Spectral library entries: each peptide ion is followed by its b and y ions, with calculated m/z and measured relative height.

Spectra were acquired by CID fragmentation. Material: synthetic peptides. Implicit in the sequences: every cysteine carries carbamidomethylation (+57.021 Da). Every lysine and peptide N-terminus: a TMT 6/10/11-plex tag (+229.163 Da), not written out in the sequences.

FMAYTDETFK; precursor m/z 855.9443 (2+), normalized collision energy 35
-----
(376.276 47) [y1]
(377.239 49) [b1]
(508.279 52) [b2]
(523.344 23) [y2]
(579.316 52) [b3]
(624.392 40) [y3]
(742.380 45) [b4]
(753.434 100) [y4]
(843.427 12) [b5]
(868.461 20) [y5]
(958.454 98) [b6]
(969.509 47) [y6]
(1087.497 19) [b7]
(1132.572 52) [y7]
(1188.544 13) [b8]
(1203.609 40) [y8]
(1334.650 31) [y9]
(1335.613 33) [b9]
-----

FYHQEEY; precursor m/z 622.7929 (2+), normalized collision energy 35
-----
(182.081 2) [y1]
(311.124 3) [y2]
(403.213 20) [b4 2+]
(467.735 41) [b5 2+]
(532.256 100) [b6 2+]
(540.302 10) [b2]
(568.225 3) [y4]
(677.361 25) [b3]
(705.284 2) [y5]
(805.419 13) [b4]
(934.462 5) [b5]
-----

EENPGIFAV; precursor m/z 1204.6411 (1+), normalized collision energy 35
-----
(359.213 4) [b1]
(488.255 18) [b2]
(602.298 56) [b3]
(603.350 15) [y6]
(699.351 7) [b4]
(717.393 2) [y7]
(756.373 40) [b5]
(869.457 100) [b6]
(1016.525 86) [b7]
(1087.562 79) [b8]
-----

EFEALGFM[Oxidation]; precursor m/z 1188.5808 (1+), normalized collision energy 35
-----
(359.213 3) [b1]
(506.281 9) [b2]
(635.324 43) [b3]
(706.361 60) [b4]
(819.445 88) [b5]
(830.375 2) [y7]
(876.466 60) [b6]
(1023.535 100) [b7]
-----

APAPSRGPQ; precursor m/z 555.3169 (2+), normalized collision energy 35
-----
(229.130 4) [y4 2+]
(244.129 14) [y2]
(301.207 45) [b1]
(321.172 2) [y6 2+]
(356.690 2) [y7 2+]
(398.260 7) [b2]
(405.245 29) [b6 2+]
(433.756 12) [b7 2+]
(457.252 5) [y4]
(469.297 27) [b3]
(482.282 57) [b8 2+]
(544.284 7) [y5]
(566.350 3) [b4]
(641.337 8) [y6]
(653.382 6) [b5]
(712.374 100) [y7]
(809.426 97) [y8]
(866.505 13) [b7]
(963.557 15) [b8]
-----

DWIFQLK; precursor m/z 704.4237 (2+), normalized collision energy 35
-----
(345.197 48) [b1]
(376.276 39) [y1]
(489.360 36) [y2]
(531.276 54) [b2]
(532.329 5) [y6 2+]
(617.418 35) [y3]
(644.361 67) [b3]
(764.487 100) [y4]
(791.429 31) [b4]
(877.571 38) [y5]
(919.488 39) [b5]
(1032.572 27) [b6]
(1063.650 60) [y6]
-----

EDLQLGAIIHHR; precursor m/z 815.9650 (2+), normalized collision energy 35
-----
(312.178 8) [y2]
(359.213 17) [b1]
(402.235 7) [y7 2+]
(449.237 20) [y3]
(474.240 100) [b2]
(562.321 21) [y4]
(579.349 2) [y10 2+]
(587.324 20) [b3]
(636.862 3) [y11 2+]
(660.380 10) [b10 2+]
(675.405 13) [y5]
(715.382 65) [b4]
(728.909 15) [b11 2+]
(746.442 13) [y6]
(803.464 53) [y7]
(828.466 22) [b5]
(885.488 17) [b6]
(916.548 33) [y8]
(956.525 32) [b7]
(1044.606 26) [y9]
(1069.609 36) [b8]
(1157.690 80) [y10]
(1182.693 41) [b9]
(1272.717 20) [y11]
(1319.752 19) [b10]
(1456.811 20) [b11]
-----